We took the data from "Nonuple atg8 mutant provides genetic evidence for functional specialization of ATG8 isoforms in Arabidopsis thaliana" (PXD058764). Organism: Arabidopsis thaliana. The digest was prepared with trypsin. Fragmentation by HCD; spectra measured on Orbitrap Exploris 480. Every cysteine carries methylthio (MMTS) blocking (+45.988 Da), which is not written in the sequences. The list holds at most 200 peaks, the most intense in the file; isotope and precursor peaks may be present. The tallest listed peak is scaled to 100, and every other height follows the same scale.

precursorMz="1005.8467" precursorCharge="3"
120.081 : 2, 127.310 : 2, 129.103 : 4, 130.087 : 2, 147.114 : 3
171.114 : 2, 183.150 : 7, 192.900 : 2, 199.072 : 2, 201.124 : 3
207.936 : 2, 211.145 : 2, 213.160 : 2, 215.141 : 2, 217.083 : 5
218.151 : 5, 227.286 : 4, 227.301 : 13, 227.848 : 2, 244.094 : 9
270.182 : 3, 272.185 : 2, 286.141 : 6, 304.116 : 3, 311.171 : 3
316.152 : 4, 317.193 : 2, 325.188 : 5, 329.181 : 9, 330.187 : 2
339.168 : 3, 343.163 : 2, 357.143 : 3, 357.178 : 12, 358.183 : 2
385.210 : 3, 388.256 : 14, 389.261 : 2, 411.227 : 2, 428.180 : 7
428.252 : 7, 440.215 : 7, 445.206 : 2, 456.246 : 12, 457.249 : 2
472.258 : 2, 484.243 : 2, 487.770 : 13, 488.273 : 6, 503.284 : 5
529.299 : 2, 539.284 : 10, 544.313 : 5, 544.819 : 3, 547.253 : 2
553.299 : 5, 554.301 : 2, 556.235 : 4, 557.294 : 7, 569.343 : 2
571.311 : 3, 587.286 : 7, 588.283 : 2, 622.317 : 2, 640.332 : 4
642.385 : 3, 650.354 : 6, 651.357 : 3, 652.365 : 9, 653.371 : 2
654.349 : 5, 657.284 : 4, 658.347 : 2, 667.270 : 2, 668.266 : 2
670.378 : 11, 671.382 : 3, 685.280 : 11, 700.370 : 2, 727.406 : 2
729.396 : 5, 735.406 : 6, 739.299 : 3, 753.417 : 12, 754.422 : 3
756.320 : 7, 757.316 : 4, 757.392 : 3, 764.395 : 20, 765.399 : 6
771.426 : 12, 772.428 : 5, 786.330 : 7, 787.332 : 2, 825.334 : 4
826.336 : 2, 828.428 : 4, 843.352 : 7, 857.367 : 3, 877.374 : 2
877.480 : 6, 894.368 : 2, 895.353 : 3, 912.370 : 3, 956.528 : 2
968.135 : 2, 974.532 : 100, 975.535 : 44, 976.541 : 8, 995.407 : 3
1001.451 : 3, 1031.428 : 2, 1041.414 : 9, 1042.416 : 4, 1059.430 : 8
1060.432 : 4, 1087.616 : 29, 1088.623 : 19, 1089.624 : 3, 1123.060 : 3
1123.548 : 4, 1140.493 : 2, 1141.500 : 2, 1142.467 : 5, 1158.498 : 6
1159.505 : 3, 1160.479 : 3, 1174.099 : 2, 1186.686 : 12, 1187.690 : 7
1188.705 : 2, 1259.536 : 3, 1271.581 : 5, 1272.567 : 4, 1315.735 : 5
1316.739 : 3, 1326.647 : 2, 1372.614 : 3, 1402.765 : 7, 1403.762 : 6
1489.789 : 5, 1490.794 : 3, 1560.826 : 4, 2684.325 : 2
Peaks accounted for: 120.08 Imm-F; 129.10 y_1-H2O; 130.09 y_1-NH3; 147.11 y_1; 171.11 internal-GL; 183.15 internal-LP-CO; 199.07 internal-SE-H2O; 201.12 y_2-NH3; 211.15 internal-LP; 213.16 internal-LV; 215.14 internal-TL; 217.08 internal-SE; 218.15 y_2; 244.09 b_3; 270.18 internal-GLV; 286.14 internal-DGL; 304.12 internal-SSE; 316.15 internal-SEV; 325.19 internal-PIN; 329.18 a_4; 330.19 a_4 isotope; 339.17 b_4-H2O; 357.18 b_4; 358.18 b_4 isotope; 385.21 internal-DGLV; 388.26 y_4; 389.26 y_4 isotope; 428.18 internal-PSQD; 428.25 a_5; 456.25 b_5; 457.25 b_5 isotope; 472.26 internal-PINF; 487.77 y_9++; 488.27 y_9++ isotope; 503.28 y_5; 529.30 a_6; 539.28 b_6-H2O; 544.31 y_10++; 544.82 y_10++ isotope; 556.24 internal-PSQDQ; 557.29 b_6; 587.29 internal-PINFD; 642.39 a_7; 650.35 y_6; 651.36 y_6 isotope; 652.37 b_7-H2O; 653.37 b_7-H2O isotope; 670.38 b_7; 671.38 b_7 isotope; 685.28 internal-PSQDQE; 753.42 b_8-H2O; 754.42 b_8-H2O isotope; 764.40 y_7; 765.40 y_7 isotope; 771.43 b_8; 772.43 b_8 isotope; 877.48 y_8; 956.53 y_9-H2O; 974.53 y_9; 975.54 y_9 isotope; 976.54 y_9 2nd isotope; 1087.62 y_10; 1088.62 y_10 isotope; 1089.62 y_10 2nd isotope; 1123.06 y_21++; 1186.69 y_11; 1187.69 y_11 isotope; 1315.74 y_12; 1316.74 y_12 isotope; 1326.65 b_13; 1402.77 y_13; 1403.76 y_13 isotope; 1489.79 y_14; 1490.79 y_14 isotope; 1560.83 y_15
Rank 1: ADGLVTLTPSQDQEASSEVLPINFDGLAK (very high)
Modified residues: none
Formula: C131H211N33O48
Monoisotopic mass: 3014.5084 Da
Error: +3.3 ppm
Share of listed intensity explained: 71%
Bond coverage: 21 of 28
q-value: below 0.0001
Precursor neutral mass: 3014.518 Da